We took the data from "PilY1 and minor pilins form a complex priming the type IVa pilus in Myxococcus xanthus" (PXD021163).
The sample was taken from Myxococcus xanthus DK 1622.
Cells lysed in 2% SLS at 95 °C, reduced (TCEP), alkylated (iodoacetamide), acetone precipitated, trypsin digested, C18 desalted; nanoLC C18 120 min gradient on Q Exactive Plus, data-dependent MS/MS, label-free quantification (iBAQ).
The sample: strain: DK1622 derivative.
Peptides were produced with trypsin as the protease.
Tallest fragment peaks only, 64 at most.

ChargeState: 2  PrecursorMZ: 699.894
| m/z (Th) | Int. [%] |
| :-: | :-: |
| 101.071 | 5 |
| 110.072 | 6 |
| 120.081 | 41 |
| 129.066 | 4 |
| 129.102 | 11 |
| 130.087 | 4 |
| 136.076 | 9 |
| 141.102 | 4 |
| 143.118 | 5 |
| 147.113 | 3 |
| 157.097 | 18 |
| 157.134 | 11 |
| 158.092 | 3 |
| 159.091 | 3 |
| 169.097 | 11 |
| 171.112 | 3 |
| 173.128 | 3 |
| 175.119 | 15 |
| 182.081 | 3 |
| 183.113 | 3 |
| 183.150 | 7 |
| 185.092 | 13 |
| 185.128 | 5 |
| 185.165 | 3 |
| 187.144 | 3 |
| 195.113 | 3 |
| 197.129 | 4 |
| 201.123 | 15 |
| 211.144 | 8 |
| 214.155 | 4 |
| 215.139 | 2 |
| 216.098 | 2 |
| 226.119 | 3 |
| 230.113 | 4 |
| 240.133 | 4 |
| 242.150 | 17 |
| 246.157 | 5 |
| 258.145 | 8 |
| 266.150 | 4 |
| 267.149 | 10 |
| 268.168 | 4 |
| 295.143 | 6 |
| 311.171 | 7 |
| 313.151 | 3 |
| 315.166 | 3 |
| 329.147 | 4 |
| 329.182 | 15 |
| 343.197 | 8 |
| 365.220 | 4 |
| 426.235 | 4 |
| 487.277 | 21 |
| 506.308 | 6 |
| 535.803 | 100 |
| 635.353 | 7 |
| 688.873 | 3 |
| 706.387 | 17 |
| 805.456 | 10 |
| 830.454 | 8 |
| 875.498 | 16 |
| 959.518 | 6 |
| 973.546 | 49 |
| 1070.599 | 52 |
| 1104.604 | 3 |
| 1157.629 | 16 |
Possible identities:
#1 AGISPPAVAEFLAR, 99%
Calculated mass: 1397.7667 Da
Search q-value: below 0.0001
Protein: Serine/threonine protein kinase (MXAN_4434, Q1D418)
Residues: 312-325
Species: Myxococcus xanthus
Residues the ladder does not order: A1-G2, P6-A7, F11-L12
Peak labels: 175.119 = y1 | 246.157 = y2 | 506.308 = y4 | 635.353 = y5 | 706.387 = y6 | 805.456 = y7 | 973.546 = y9 | 487.277 = y9++ | 1070.599 = y10 | 535.803 = y10++ | 1157.629 = y11 | 129.066 = b2 | 242.150 = b3 | 329.182 = b4 | 426.235 = b5 | 158.092 = y1-NH3 | 311.171 = b4-H2O | 101.071 = a2 | 214.155 = a3 | 141.102 = int. PA-CO | 143.118 = int. GI-CO | 157.097 = int. SP-CO | 157.134 = int. LA-CO | 169.097 = int. PA | 171.112 = int. GI | 173.128 = int. IS-CO | 183.113 = int. IS-H2O | 185.092 = int. SP | 185.128 = int. LA | 195.113 = int. PP | 201.123 = int. IS | 240.133 = int. GIS-H2O | 258.145 = int. GIS | 266.150 = int. PPA | 365.220 = int. PPAV | 120.081 = Imm-F